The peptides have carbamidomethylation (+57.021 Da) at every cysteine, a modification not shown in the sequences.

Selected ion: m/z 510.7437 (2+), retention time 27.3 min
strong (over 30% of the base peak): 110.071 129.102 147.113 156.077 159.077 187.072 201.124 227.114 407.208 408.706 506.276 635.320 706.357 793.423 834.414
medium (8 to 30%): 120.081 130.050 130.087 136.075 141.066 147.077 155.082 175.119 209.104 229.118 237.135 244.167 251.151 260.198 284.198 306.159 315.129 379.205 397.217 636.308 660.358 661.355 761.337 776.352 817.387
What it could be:
  GEQAEVTMR (0.99)
Mods: none
Monoisotopic mass: 1019.4706 Da
Error: +2.2 ppm
Matched intensity: 47%
Protein match: carbonyl reductase (NADPH) (cbr1l, A0A8N7UZW2)
Protein positions: 104-112
Cleavage: one end was not made by the enzyme
Stretches of unproven order: G1-E2
Peaks accounted for:
159.08 a2
175.12 y1
187.07 b2
201.12 internal VT
229.12 internal EV
306.16 y2
315.13 b3
407.21 y3
408.71 y7-H2O²⁺
506.28 y4
635.32 y5
706.36 y6
817.39 y7-NH3
834.41 y7

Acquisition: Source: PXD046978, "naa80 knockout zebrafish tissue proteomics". The sample material stems from Danio rerio. Zebrafish carrying CRISPR knockout alleles of naa80, the actin N-terminal acetyltransferase, were used to test whether Naa80 acetylates actins in vivo. Skeletal muscle, heart and gut from wild-type, heterozygous and homozygous (two allele) adult fish were analysed by shotgun proteomics to read actin N-terminal acetylation status. enzyme=trypsin. Acquisition details: instrument Orbitrap Exploris 480, fragmentation HCD.